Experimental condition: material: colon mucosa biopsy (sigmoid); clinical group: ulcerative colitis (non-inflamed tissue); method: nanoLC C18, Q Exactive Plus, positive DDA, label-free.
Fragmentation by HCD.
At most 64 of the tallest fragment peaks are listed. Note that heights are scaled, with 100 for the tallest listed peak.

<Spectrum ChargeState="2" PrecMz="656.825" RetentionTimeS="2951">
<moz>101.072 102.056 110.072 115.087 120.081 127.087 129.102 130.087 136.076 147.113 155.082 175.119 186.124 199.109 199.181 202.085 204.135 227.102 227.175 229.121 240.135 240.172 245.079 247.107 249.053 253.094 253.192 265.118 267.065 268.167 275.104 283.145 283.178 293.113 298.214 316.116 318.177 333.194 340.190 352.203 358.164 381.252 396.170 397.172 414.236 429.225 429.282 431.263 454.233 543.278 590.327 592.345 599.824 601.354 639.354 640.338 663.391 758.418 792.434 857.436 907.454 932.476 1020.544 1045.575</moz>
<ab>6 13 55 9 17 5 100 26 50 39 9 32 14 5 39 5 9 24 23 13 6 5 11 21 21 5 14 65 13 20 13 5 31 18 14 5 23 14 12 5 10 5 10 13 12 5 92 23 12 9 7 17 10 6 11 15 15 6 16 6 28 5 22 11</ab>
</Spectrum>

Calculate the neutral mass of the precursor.
M = (m/z − 1.00728) × 2 = 1311.635 Da.

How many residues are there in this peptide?
Residue count: 11.

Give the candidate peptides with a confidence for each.
EYLDEAYPGKK
Confidence: 99%

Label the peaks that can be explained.
102.056 = a1; 129.102 = y1-H2O; 130.087 = y1-NH3; 136.076 = immonium Y; 147.113 = y1; 265.118 = a2; 275.104 = b2-H2O; 283.178 = int. PGK; 293.113 = b2; 316.116 = int. DEA; 358.164 = int. LDE; 429.282 = y4; 454.233 = y8^2+; 592.345 = y5; 663.391 = y6; 792.434 = y7; 907.454 = y8; 1020.544 = y9

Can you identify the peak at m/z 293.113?
Peak at m/z 293.113, assigned b2: the first 2 residues (EY), charge 1+.

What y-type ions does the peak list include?
y1, y4, y5, y6, y7, y8 and y9.

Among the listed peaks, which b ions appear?
b2.